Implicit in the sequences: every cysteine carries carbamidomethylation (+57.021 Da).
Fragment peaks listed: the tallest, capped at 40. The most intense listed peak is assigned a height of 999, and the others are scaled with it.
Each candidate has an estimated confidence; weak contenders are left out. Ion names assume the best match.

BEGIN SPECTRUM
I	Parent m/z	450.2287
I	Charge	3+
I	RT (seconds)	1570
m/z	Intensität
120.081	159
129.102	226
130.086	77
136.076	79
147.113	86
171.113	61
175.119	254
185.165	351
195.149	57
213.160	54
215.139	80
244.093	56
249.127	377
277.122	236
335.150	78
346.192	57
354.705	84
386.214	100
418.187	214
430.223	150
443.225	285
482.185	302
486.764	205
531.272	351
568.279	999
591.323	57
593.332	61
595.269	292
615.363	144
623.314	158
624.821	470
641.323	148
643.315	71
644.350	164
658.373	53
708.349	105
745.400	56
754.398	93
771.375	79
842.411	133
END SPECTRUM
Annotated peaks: 175.119 (y1), 335.150 (y2), 482.185 (y3), 595.269 (y4), 708.349 (y5), 443.225 (b5), 641.323 (b7), 418.187 (y3-CH4SO), 531.272 (y4-CH4SO), 644.350 (y5-CH4SO), 745.400 (y6-CH4SO), 623.314 (b7-H2O), 244.093 (internal DGA)
Rank 1: KDGAAPTLIM(+15.99)CR (high, 99%)
Formula: C55H97N17O18S2; Intensity explained: 35%; Bond coverage: 6 of 11; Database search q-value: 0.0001; Protein's organism: Pisum sativum; Neutral mass: 1347.664 Da; Order not fixed by the main ion series: K1-A5, P6-T7

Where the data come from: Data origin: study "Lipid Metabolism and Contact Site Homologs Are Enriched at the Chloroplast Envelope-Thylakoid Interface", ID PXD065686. The sample was prepared from Lathyrus oleraceus. Sample details: material: chloroplast membrane fraction; extract: sucrose gradient membrane fraction, in-gel tryptic digest. Proteolysis was carried out with trypsin. These spectra were measured on Orbitrap Eclipse.